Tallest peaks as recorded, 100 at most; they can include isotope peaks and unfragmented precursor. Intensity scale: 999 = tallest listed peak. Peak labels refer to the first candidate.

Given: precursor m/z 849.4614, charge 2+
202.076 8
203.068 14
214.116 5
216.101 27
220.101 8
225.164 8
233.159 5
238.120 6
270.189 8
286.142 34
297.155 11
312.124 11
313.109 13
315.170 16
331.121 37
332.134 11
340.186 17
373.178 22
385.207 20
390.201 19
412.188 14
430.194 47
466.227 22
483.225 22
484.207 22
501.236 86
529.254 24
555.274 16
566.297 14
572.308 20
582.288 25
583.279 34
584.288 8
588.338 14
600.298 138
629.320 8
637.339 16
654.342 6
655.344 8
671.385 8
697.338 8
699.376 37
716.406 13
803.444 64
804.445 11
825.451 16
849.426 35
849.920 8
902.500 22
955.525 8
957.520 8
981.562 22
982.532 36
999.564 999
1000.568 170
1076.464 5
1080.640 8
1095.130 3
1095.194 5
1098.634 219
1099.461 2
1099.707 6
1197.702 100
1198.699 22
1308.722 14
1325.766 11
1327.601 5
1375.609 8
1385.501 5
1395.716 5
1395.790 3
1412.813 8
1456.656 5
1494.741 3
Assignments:
588.338,y6
716.406,y7 +Q
803.444,y8 +S
902.500,y9 +V
999.564,y10 +P
1098.634,y11 +V
1197.702,y12 +V
1325.766,y13 +Q
1412.813,y14 +S
286.142,b3 +AVD
373.178,b4 +S
501.236,b5 +Q
600.298,b6 +V
699.376,b7 +V
982.532,b10 +PVS
981.562,y10-H2O
1080.640,y11-H2O
1308.722,y13-NH3
1395.790,y14-NH3
483.225,b5-H2O
484.207,b5-NH3
582.288,b6-H2O
583.279,b6-NH3
572.308,a6
203.068,internal-DS
216.101,internal-SQ
297.155,internal-SQV-H2O
315.170,internal-SQV
430.194,internal-VDSQ
804.445,y8+i
1000.568,y10+i
1198.699,y12+i
Top hit: AVDSQVVPVSQATAAVR - confident, 99%
Modified residues: none
Elemental formula: C72H124N22O25
Explained intensity: 83%
Bond coverage: 9 of 16
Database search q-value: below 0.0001
Observed mass: 1696.908 Da
Stretches of unproven order: A1-D3, A12-R17

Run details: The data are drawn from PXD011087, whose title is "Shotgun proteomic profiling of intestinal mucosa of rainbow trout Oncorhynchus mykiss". The sample was prepared from Oncorhynchus mykiss. Posterior intestinal mucosa scraped, pooled from 3 fish, lysed in urea/thiourea/CHAPS buffer, FASP digestion with trypsin/Lys-C, iRT peptides spiked; microflow C18 LC on TripleTOF 5600+, information-dependent acquisition (Top-40) for library, SWATH for quantification. The protease used was trypsin. Instrument for these spectra: TripleTOF 5600.